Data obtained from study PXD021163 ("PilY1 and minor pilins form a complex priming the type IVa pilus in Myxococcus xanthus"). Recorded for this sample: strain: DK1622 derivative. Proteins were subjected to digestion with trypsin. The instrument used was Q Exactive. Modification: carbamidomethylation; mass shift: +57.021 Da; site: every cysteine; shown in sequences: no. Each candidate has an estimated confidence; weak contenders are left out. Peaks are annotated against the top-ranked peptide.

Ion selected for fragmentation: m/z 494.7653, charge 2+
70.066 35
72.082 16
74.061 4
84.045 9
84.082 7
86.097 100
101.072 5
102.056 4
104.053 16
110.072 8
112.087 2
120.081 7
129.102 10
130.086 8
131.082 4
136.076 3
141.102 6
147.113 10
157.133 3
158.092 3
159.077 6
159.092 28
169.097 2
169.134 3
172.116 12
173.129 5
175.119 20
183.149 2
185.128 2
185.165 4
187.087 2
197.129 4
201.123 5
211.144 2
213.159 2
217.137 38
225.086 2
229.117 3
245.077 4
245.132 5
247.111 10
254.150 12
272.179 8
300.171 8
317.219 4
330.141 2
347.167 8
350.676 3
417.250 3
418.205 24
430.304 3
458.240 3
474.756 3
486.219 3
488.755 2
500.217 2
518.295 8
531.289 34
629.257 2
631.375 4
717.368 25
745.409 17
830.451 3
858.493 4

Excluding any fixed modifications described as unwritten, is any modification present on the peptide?
No.

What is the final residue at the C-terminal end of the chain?
R = arginine.

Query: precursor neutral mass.
987.516 Da, found by subtracting 1.00728 from the m/z and multiplying the difference by 2.

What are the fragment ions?
- imm L/I, 86.097
- imm R-NH3, 112.087
- a2, 131.082
- LA-CO internal, 157.133
- y1-NH3, 158.092
- b2, 159.077
- imm W, 159.092
- SL-CO internal, 173.129
- y1, 175.119
- LA internal, 185.128
- SL internal, 201.123
- b3-H2O, 254.150
- LW internal, 300.171
- y3-NH3, 330.141
- y3, 347.167
- y6-NH3 2+, 350.676
- y4, 418.205
- b4, 458.240
- y5, 531.289
- y6, 717.368
- y7, 830.451

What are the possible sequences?
ASLWLAGDR
Probability correct: 99%
Apparently also in the isolation window: MIAEDLGIK, charge 2, m/z 495.27; its peaks: y1 147.113, b2 245.132, y3 317.219, y4 430.304, y7 745.409, y8 858.493